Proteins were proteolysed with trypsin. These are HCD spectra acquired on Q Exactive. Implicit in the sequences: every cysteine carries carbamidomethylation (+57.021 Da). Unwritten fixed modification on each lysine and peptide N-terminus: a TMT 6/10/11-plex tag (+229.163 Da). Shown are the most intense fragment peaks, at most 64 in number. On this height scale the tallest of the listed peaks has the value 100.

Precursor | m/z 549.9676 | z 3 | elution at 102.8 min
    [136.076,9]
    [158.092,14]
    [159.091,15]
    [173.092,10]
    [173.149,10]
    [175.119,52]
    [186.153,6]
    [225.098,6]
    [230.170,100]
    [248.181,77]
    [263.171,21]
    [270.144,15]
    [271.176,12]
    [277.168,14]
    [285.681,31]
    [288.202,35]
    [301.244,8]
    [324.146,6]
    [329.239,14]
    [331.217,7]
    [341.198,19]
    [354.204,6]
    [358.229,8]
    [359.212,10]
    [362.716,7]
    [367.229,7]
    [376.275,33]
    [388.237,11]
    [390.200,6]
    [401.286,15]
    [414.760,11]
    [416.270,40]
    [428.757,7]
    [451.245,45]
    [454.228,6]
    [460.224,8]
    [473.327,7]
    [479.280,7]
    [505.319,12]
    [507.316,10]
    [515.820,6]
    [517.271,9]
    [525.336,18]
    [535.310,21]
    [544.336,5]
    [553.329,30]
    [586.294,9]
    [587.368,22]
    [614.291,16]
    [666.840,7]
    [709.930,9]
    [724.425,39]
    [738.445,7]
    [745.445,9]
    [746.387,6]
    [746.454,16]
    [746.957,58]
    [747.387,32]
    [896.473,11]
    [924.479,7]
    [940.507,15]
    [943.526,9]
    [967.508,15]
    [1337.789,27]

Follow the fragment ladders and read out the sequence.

The precursor is at m/z 549.9676, its charge is 3+, and its neutral mass is 1646.881 Da.

The y ladder begins at 19.018 (water plus a proton) and is read from the C-terminus:
y1 175.119: +156.101 = R
y2 288.202: +113.083 = L/I
y3 401.286: +113.084 = L/I
y4 587.368: +186.082 = W
y5 724.425: +137.057 = H
y7 896.473: +172.048 = possibly D + G (order not shown)
y8 967.508: +71.035 = A
Last y -> MH+ (whole peptide): 680.38 = residues not identified by this step

Beginning at a proton (1.007), read the b ions from the N-terminus:
b1 329.239: +328.232 = V with the terminal +229.16
b2 416.270: +87.031 = S
b3 553.329: +137.059 = H
b ion 924.479: +371.150 = residues not identified by this step

Across the two ladders, b 553.329 to the complement of y 967.508: 128.06 = Q

That gives VSHQA[172.048 Da]HWLLR; these steps do not settle the rest. Leu and Ile weigh the same, so both are written L.

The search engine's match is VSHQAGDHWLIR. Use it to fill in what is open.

GD accounts for the 172.048 gap (calc. 172.048).
Total: 1646.884 Da calculated, 1646.881 Da from the precursor.

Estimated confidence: 0.99
Peak annotations:
mz,ion
175.119,y1
288.202,y2
401.286,y3
587.368,y4
724.425,y5
362.716,y5 2+
896.473,y7
967.508,y8
329.239,b1
416.270,b2
553.329,b3
277.168,b3 2+
341.198,b4 2+
924.479,b7
158.092,y1-NH3
271.176,y2-NH3
354.204,y5-NH3 2+
454.228,b7-NH3 2+
301.244,a1
525.336,a3
159.091,W immonium
230.170,tag ion